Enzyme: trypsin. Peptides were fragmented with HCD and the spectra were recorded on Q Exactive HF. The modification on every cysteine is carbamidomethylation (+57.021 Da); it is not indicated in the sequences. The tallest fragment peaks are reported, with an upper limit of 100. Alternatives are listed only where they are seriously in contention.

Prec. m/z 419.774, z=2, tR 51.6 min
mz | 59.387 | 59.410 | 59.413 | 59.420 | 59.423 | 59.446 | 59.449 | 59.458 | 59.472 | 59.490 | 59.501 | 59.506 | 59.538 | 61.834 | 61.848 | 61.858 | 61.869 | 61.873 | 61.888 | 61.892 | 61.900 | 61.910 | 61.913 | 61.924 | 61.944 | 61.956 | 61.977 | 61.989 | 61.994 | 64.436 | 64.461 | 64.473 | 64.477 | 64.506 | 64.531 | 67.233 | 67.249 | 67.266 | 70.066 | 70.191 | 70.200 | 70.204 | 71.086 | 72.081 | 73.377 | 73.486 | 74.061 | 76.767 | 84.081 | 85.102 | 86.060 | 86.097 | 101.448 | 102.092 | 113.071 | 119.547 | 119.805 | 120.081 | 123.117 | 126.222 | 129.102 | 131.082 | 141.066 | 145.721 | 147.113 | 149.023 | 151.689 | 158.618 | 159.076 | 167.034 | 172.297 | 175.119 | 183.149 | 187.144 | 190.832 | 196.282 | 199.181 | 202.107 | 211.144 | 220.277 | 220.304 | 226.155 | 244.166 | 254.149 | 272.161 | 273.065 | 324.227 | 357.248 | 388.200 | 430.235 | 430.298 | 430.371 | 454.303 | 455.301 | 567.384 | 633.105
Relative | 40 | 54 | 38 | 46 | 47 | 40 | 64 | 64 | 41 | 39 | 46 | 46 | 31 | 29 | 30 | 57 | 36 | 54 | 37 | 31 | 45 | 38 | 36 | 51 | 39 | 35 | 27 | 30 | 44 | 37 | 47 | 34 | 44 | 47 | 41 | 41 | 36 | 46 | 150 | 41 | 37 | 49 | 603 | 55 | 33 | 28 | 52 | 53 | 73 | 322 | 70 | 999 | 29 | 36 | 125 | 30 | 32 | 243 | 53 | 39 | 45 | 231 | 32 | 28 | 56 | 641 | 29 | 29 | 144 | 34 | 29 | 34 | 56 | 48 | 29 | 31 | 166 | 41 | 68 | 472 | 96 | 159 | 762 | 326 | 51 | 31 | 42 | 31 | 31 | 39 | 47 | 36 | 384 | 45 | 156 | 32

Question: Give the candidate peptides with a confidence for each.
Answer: GTIIPLPK [very high, 99%]

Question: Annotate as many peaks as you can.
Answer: 86.10 immonium L/I | 244.17 y2 | 454.30 y4 | 254.15 b3-H2O | 131.08 a2 | 226.16 y2-H2O | 567.38 y5 | 70.07 immonium P | 159.08 b2 | 84.08 immonium K-NH3 | 147.11 y1 | 74.06 immonium T | 272.16 b3 | 129.10 y1-H2O | 324.23 IIP internal | 141.07 b2-H2O | 357.25 y3

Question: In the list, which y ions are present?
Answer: y1, y2, y3, y4 and y5.

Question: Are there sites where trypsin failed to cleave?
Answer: No, none.

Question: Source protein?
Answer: Phosphoenolpyruvate carboxykinase [GTP] (Pepck2, Q7JXB5), residues 80 to 87.